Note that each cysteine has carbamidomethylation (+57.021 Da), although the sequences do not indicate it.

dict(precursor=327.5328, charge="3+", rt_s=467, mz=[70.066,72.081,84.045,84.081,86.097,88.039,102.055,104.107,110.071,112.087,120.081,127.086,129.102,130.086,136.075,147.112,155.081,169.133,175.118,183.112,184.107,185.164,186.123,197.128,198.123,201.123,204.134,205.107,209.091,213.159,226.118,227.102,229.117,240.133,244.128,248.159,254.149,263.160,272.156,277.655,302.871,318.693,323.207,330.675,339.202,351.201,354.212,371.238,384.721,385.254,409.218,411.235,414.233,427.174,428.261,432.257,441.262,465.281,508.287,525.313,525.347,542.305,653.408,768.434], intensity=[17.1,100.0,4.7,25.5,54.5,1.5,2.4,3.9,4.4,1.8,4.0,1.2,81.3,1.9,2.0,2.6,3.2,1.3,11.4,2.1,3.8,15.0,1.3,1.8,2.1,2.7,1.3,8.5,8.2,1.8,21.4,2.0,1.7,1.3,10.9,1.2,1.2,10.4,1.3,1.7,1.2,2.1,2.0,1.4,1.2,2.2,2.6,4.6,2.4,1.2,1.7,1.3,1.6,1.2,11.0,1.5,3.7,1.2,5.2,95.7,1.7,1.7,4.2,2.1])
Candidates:
1. VLDKPGPVR, 99%
Calculated monoisotopic mass: 979.5815 Da
Mass error: -5.0 ppm
Backbone bonds with an ion: 7 of 8
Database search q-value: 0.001
Protein match: Titin (Ttn, A2ASS6)
Position in protein: 20082-20090
Peptide ends: one end was not made by the enzyme
Peaks accounted for: 175.118 y1+, 371.238 y3+, 186.123 y3++, 428.261 y4+, 525.313 y5+, 263.160 y5++, 653.408 y6+, 768.434 y7+, 384.721 y7++, 441.262 y8++, 213.159 b2+, 411.235 y4-NH3+, 508.287 y5-NH3+, 318.693 y6-NH3++, 432.257 y8-H2O++, 185.164 a2+, 127.086 int. PG-CO, 155.081 int. PG, 169.133 int. PV-CO, 197.128 int. PV, 201.123 int. LD-CO, 229.117 int. LD, 244.128 int. DK, 254.149 int. GPV, 351.201 int. PGPV, 70.066 P immonium, 72.081 V immonium, 84.081 K-NH3 immonium, 86.097 L/I immonium, 88.039 D immonium, 112.087 R-NH3 immonium

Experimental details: Sample from Mus musculus. Sample conditions: genotype: wild type; treatment: anti-MCCA antibody pull-down. Enzyme: trypsin. The spectra come from Q Exactive, and fragmentation was by HCD.